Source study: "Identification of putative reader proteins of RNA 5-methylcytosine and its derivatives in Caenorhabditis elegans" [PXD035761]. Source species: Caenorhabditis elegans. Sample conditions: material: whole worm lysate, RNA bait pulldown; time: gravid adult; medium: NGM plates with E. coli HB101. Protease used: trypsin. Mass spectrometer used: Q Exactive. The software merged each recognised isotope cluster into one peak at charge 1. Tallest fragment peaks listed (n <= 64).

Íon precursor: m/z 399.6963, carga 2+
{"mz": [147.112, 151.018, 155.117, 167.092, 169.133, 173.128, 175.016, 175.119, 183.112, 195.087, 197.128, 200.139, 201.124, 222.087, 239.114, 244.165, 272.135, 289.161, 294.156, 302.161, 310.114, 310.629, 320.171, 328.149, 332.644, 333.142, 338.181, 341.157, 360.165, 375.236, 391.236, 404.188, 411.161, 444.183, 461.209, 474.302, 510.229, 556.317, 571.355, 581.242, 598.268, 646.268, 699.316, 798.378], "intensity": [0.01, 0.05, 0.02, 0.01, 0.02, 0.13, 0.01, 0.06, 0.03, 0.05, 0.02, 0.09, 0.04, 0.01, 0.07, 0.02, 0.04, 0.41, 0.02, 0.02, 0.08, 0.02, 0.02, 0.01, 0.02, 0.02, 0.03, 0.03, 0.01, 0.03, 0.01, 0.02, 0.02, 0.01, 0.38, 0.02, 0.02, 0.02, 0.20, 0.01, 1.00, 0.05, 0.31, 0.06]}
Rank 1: VTHGDNR
Certainty: 99%
Next best: none
Calculated mass: 797.3780 Da | Precursor mass error: +0.0 ppm | Protein match: Propionyl-CoA carboxylase alpha chain, mitochondrial (pcca-1, Q19842) | Residues: 439-445 | Taxon: Caenorhabditis elegans | Precursor neutral mass: 797.378 Da | Termini: one end was not made by the enzyme | Order not fixed by the main ion series: none
Labelled peaks: {"y1+": 175.12, "y2+": 289.16, "y3+": 404.19, "y4+": 461.21, "y5+": 598.27, "y6+": 699.32, "b2+": 201.12, "b3+": 338.18, "b5+": 510.23, "y2-NH3+": 272.14, "y4-NH3+": 444.18, "y5-NH3+": 581.24, "y6-H2O++": 341.16, "b2-H2O+": 183.11, "b3-H2O+": 320.17, "a2+": 173.13, "precursor+": 798.38, "int. HG-CO": 167.09, "int. HG": 195.09, "int. TH": 239.11, "int. HGD": 310.11, "int. THGD": 411.16}